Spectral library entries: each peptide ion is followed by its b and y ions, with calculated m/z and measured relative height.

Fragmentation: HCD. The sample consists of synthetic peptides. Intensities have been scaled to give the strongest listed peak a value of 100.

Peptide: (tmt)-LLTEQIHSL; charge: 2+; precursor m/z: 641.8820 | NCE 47
110.071,100% = H immonium;132.102,1% = y1;219.134,2% = y2
343.254,32% = b1;356.193,4% = y3;456.338,24% = b2
557.386,19% = b3;686.429,30% = b4;814.487,18% = b5

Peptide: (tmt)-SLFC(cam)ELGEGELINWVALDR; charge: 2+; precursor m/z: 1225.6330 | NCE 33
175.119,96% = y1;290.146,14% = y2;317.202,63% = b1
403.230,14% = y3;430.286,75% = b2;474.267,45% = y4
573.336,22% = y5;577.355,63% = b3;737.385,38% = b4
759.415,21% = y6;857.444,2% = y15^2;866.428,100% = b5
873.458,41% = y7;979.512,73% = b6;986.542,19% = y8
1036.533,32% = b7;1099.626,36% = y9;1165.576,58% = b8
1222.598,13% = b9;1228.668,9% = y10;1285.690,67% = y11
1351.640,48% = b10;1414.733,19% = y12;1464.724,33% = b11
1471.754,82% = y13;1577.808,26% = b12;1584.838,44% = y14
1691.851,19% = b13;1713.881,18% = y15;1873.911,26% = y16
1877.931,6% = b14;1976.999,7% = b15

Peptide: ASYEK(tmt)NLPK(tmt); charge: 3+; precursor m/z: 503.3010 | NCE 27
159.076,1% = b2;237.168,7% = y2^2;376.276,4% = y1
404.724,2% = b5^2;451.182,1% = b4;461.745,8% = b6^2
473.328,100% = y2;518.287,23% = b7^2;529.360,5% = y5^2
586.413,3% = y3;593.882,3% = y6^2;675.413,2% = y7^2
700.456,4% = y4;808.440,2% = b5;922.483,3% = b6
1035.567,1% = b7